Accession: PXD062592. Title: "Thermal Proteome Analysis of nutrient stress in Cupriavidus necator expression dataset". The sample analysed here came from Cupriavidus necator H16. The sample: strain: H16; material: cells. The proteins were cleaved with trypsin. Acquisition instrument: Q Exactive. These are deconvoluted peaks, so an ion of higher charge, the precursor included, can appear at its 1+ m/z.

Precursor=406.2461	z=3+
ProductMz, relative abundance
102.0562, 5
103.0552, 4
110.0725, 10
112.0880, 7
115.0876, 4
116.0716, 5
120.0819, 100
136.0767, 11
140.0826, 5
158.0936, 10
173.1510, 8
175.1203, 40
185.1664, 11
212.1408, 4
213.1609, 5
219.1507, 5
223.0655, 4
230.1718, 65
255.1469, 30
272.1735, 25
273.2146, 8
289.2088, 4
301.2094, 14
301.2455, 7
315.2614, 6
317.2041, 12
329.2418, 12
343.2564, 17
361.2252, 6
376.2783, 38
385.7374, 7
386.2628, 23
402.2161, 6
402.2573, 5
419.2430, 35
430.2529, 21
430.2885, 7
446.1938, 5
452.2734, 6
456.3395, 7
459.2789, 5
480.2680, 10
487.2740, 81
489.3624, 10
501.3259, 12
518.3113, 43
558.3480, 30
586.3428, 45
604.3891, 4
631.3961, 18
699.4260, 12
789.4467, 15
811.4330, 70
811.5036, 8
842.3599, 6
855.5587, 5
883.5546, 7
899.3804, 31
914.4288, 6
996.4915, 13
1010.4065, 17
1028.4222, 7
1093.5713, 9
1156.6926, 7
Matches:
* (+229.16)-AQ(+0.98)GVLVFPR	firm
Chemical formula: C54[13C]4H94N13[15N]O14; Theoretical neutral mass: 1215.7178 Da; Cleavages seen: 8 of 8; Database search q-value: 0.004; Protein match: Ysc84 actin-binding domain-containing protein (H16_A0495, Q0KEC6); Species: Cupriavidus necator; Measured neutral mass: 1215.716 Da; Stretches of unproven order: none
Assignments: 175.1203 is y1 +R; 272.1735 is y2 +P; 419.2430 is y3 +F; 518.3113 is y4 +V; 631.3961 is y5 +L; 301.2094 is b1 +(+229.16)-A; 430.2529 is b2 +Q(+0.98); 487.2740 is b3 +G; 586.3428 is b4 +V; 699.4260 is b5 +L; 158.0936 is y1-NH3; 255.1469 is y2-NH3; 402.2161 is y3-NH3; 385.7374 is y7-NH3++; 273.2146 is a1; 402.2573 is a2; 459.2789 is a3; 558.3480 is a4; 185.1664 is int VL-CO; 213.1609 is int VL; 112.0880 is imm. R-NH3; 120.0819 is imm. F; 230.1718 is intact tag